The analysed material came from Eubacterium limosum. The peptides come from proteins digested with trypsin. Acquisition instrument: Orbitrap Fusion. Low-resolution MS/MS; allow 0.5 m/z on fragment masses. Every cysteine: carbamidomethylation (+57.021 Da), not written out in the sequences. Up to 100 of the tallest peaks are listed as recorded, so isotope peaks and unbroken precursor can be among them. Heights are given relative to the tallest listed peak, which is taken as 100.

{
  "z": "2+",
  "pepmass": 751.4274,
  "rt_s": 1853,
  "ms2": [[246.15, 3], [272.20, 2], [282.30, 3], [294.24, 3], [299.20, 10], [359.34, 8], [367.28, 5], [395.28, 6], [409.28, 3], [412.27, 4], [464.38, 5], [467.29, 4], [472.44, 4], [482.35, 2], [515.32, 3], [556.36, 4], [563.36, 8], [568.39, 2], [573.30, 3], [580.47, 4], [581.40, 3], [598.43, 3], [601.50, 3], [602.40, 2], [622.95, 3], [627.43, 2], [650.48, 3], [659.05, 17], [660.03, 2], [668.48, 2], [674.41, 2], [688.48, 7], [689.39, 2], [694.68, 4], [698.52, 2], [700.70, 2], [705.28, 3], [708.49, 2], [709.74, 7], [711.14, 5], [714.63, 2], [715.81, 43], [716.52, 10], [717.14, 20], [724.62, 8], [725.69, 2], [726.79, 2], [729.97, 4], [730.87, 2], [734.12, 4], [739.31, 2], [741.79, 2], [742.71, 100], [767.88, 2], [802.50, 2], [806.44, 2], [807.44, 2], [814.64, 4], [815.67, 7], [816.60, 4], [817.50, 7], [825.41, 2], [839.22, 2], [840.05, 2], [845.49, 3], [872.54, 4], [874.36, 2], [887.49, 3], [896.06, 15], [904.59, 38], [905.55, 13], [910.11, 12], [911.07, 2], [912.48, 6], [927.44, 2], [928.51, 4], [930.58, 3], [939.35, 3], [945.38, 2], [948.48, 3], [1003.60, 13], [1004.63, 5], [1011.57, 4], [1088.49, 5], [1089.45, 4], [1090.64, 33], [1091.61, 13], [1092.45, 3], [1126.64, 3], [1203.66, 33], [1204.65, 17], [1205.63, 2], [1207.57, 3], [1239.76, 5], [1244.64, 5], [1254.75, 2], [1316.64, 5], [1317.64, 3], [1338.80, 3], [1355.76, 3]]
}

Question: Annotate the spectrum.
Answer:
246.15,y2
359.34,y3
472.44,y4
601.50,y5
688.48,y6
817.50,y7
904.59,y8
1003.60,y9
1090.64,y10
1203.66,y11
659.05,y12++
299.20,b3
412.27,b4
598.43,b6
887.49,y8-NH3
395.28,b4-NH3
482.35,b5-NH3
580.47,b6-H2O
668.48,b7-NH3
1126.64,b11-NH3
1239.76,b12-NH3
1338.80,b13-NH3
742.71,parent-H2O++
689.39,y6 13C
905.55,y8 13C
1004.63,y9 13C
1091.61,y10 13C
1204.65,y11 13C

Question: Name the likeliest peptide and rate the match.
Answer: QGIISVSESELIVK (99%)

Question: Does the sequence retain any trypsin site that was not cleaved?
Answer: There are none.